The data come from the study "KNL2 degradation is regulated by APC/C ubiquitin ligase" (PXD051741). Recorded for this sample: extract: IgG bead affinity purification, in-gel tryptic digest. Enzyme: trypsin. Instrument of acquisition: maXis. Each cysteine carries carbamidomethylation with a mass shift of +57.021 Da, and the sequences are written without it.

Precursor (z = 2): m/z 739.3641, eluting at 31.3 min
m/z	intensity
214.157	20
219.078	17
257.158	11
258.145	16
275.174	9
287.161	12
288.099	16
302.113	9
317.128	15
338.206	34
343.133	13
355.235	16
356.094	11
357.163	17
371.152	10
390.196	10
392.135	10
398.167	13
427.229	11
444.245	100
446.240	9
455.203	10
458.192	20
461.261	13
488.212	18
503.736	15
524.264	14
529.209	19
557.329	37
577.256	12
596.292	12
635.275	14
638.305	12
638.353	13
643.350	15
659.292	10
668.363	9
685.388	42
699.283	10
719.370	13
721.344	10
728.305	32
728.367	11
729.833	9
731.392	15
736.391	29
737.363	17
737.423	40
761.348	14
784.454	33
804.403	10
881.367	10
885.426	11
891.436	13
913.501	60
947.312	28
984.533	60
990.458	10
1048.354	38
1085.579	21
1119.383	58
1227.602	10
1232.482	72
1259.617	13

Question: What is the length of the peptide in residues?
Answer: Residue count: 14.

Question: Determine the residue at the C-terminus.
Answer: Lysine [K].

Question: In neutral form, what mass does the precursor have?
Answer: By the relation M = (m/z − 1.00728) × 2, M is 1476.714 Da.

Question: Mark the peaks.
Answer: [(444.245, "y4+"), (557.329, "y5+"), (685.388, "y6+"), (784.454, "y7+"), (913.501, "y8+"), (984.533, "y9+"), (1085.579, "y10+"), (219.078, "b2+"), (258.145, "y2-H2O+"), (668.363, "y6-NH3+"), (288.099, "b3-H2O+")]

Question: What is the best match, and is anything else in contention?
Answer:
- MSSSTAEVQLPAEK: 0.99

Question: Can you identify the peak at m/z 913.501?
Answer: The peak at m/z 913.501 comes from y8+, that is, the last 8 residues (EVQLPAEK), charge 1+.